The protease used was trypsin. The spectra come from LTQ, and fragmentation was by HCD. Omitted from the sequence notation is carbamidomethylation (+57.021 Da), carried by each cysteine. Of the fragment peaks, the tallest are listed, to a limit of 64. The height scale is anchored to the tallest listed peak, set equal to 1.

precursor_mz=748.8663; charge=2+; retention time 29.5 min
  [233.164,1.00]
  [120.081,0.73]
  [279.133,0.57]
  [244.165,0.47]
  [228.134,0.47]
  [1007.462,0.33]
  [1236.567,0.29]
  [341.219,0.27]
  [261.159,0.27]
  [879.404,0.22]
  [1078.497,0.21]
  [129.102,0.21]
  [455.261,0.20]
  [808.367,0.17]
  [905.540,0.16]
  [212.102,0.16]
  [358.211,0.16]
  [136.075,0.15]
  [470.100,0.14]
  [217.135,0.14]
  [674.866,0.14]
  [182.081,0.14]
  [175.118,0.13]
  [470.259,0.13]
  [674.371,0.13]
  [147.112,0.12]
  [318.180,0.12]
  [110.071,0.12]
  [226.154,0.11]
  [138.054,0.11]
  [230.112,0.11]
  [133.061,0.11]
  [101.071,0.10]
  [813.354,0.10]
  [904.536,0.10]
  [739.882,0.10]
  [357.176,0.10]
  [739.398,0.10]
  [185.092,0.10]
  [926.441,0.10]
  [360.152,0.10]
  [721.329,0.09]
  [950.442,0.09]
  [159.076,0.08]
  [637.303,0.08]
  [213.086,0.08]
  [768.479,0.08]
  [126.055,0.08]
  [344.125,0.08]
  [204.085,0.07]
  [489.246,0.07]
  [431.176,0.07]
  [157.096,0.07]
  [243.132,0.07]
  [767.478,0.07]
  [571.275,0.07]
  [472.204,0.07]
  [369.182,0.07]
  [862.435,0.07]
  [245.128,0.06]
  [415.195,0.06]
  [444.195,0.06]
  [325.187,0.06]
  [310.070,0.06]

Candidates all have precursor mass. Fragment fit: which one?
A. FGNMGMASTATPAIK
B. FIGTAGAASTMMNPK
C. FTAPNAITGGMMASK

B fits best.

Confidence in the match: near certain
Assigned peaks:
233.16,a2
120.08,imm(F)
244.17,y2
1007.46,y10
1236.57,y13
261.16,b2
879.40,y8
1078.50,y11
129.10,y1-H2O
808.37,y7
212.10,int. NP
358.21,y3
147.11,y1
318.18,b3
226.15,y2-H2O
230.11,int. GTA
721.33,y6
950.44,y9
159.08,int. GT
489.25,y4
Likely also present: FPDMVHALKPNPK [z=2] - b2 245.13, b3 360.15, y4 455.26, y7 767.48, y8 904.54